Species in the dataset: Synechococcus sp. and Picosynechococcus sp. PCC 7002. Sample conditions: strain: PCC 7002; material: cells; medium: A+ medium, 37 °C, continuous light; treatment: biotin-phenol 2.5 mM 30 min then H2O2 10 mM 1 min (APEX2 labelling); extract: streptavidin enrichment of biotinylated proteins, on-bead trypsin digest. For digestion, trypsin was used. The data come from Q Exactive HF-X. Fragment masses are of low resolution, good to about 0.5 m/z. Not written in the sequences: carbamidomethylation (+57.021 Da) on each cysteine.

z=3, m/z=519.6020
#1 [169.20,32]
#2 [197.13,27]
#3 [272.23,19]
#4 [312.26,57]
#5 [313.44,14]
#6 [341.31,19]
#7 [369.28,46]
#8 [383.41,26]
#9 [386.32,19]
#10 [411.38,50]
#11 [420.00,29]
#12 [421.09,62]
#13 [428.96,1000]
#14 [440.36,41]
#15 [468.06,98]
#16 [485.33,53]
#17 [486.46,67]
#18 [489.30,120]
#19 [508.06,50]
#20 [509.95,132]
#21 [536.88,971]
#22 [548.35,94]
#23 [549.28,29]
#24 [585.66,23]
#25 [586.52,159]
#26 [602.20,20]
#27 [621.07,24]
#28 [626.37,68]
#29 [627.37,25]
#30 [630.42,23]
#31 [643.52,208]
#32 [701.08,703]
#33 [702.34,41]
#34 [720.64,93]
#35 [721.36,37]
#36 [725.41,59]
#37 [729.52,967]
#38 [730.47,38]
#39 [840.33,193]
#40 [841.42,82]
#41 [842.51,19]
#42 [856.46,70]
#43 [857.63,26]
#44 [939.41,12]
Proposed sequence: VGDNVTDPEEVRVK (prob. 99%)
Modifications: none; Elemental formula: C65H109N19O25; Calculated mass: 1555.7842 Da; Cleavages seen: 8 of 13; From protein: NAD(P)H-quinone oxidoreductase subunit J (ndhJ, Q8KX38); Precursor neutral mass: 1555.784 Da; Residues whose order the peaks leave open: P8-E9, E10-K14
Peak labels:
#1 [169.20,32] = ?
#2 [197.13,27] = ?
#3 [272.23,19] = b3
#4 [312.26,57] = ?
#5 [313.44,14] = ?
#6 [341.31,19] = ?
#7 [369.28,46] = ?
#8 [383.41,26] = ?
#9 [386.32,19] = ?
#10 [411.38,50] = ?
#11 [420.00,29] = ?
#12 [421.09,62] = ?
#13 [428.96,1000] = y7^2
#14 [440.36,41] = ?
#15 [468.06,98] = y12^3 or b5-NH3
#16 [485.33,53] = b5
#17 [486.46,67] = y8^2
#18 [489.30,120] = ?
#19 [508.06,50] = ?
#20 [509.95,132] = ?
#21 [536.88,971] = y9^2
#22 [548.35,94] = ?
#23 [549.28,29] = ?
#24 [585.66,23] = ?
#25 [586.52,159] = y10^2
#26 [602.20,20] = ?
#27 [621.07,24] = ?
#28 [626.37,68] = ?
#29 [627.37,25] = ?
#30 [630.42,23] = y5
#31 [643.52,208] = y11^2
#32 [701.08,703] = y12^2
#33 [702.34,41] = ?
#34 [720.64,93] = y13-H2O^2
#35 [721.36,37] = ?
#36 [725.41,59] = ?
#37 [729.52,967] = y13^2
#38 [730.47,38] = ?
#39 [840.33,193] = ?
#40 [841.42,82] = ?
#41 [842.51,19] = ?
#42 [856.46,70] = y7
#43 [857.63,26] = y7 iso1
#44 [939.41,12] = ?